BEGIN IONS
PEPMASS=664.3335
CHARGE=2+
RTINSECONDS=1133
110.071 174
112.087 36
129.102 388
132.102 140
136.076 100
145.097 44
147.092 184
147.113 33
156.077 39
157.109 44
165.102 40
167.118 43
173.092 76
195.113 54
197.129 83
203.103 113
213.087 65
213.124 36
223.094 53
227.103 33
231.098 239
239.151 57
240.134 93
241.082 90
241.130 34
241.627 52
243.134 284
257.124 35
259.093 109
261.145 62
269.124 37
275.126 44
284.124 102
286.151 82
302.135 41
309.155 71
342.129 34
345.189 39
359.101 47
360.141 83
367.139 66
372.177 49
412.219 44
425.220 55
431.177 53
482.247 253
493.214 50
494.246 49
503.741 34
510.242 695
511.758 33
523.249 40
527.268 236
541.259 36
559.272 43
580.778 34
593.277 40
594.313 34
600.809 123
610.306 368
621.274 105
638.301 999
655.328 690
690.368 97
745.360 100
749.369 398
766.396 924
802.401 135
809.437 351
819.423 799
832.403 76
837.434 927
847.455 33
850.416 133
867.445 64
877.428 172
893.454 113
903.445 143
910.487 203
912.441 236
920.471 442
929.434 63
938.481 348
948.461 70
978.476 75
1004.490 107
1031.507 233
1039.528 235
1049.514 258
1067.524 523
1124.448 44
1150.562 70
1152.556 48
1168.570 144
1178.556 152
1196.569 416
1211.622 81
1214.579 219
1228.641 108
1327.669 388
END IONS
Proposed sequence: RESHQKATEEL
Confidence in the match: 99%
Alternative assignments: none
Formula: C54H90N18O21 | Monoisotopic mass: 1326.6528 Da | Precursor mass error: -0.3 ppm | Matched intensity: 71% | Backbone bonds with an ion: 8 of 10 | Source protein: Interferon-induced GTP-binding protein Mx2 (MX2, P20592) | Taxon: Homo sapiens | Stretches of unproven order: R1-E2, S3-H4
Identified fragments: 110.071 H immonium; 112.087 R-NH3 immonium; 132.102 y1; 145.097 int. AT-CO; 173.092 int. AT; 203.103 int. TE-CO; 213.087 int. TE-H2O; 231.098 int. TE; 241.082 int. EE-H2O; 243.134 y2-H2O; 259.093 int. EE; 261.145 y2; 269.124 b2-NH3; 284.124 int. ATE-H2O; 286.151 b2; 302.135 int. ATE; 342.129 int. TEE-H2O; 345.189 a3; 360.141 int. TEE; 372.177 y3-H2O; 431.177 int. ATEE; 482.247 a4; 493.214 b4-NH3; 510.242 b4; 610.306 a5; 621.274 b5-NH3; 638.301 b5; 655.328 parent-H2O^2; 690.368 y6; 749.369 b6-NH3; 766.396 b6; 809.437 a7; 819.423 b7-H2O; 837.434 b7; 910.487 a8; 920.471 b8-H2O; 938.481 b8; 1039.528 a9; 1049.514 b9-H2O; 1067.524 b9; 1168.570 a10; 1178.556 b10-H2O; 1196.569 b10; 1327.669 parent

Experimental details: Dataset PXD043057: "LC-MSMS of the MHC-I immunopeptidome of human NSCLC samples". The specimen is from Homo sapiens. Sample conditions: material: lung tumor tissue; clinical group: non-small cell lung carcinoma; extract: MHC class I immunoprecipitation (W6/32), eluted peptides. The spectra come from peptides that were not subjected to protease digestion. The mass spectrometer was orbitrap.